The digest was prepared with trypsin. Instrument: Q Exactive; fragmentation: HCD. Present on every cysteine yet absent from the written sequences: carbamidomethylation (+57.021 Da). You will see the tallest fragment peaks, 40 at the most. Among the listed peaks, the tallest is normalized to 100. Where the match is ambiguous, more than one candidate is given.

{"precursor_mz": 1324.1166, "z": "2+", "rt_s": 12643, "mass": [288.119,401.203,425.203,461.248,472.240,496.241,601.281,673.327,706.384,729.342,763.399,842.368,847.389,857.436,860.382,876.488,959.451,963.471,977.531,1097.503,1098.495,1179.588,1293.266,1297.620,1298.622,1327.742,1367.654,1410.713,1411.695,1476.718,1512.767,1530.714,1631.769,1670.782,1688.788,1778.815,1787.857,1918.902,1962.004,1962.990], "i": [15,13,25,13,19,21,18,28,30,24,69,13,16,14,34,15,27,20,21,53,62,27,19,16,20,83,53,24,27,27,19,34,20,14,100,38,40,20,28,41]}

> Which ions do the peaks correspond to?
425.203 y3 +YDK, 496.241 y4 +A, 706.384 y6 +PL, 763.399 y7 +G, 876.488 y8 +L, 977.531 y9 +T, 1179.588 y11 +SD, 1367.654 y13 +GM, 1530.714 y14 +Y, 1631.769 y15 +T, 1688.788 y16 +G, 1787.857 y17 +V, 1918.902 y18 +M, 288.119 b3 +ATD, 401.203 b4 +L, 472.240 b5 +A, 601.281 b6 +E, 729.342 b7 +Q, 860.382 b8 +M, 959.451 b9 +V, 1670.782 y16-H2O, 842.368 b8-H2O

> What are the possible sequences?
ATDLAEQMVGTYGMSDTLGPLAYDK
Probability correct: 0.99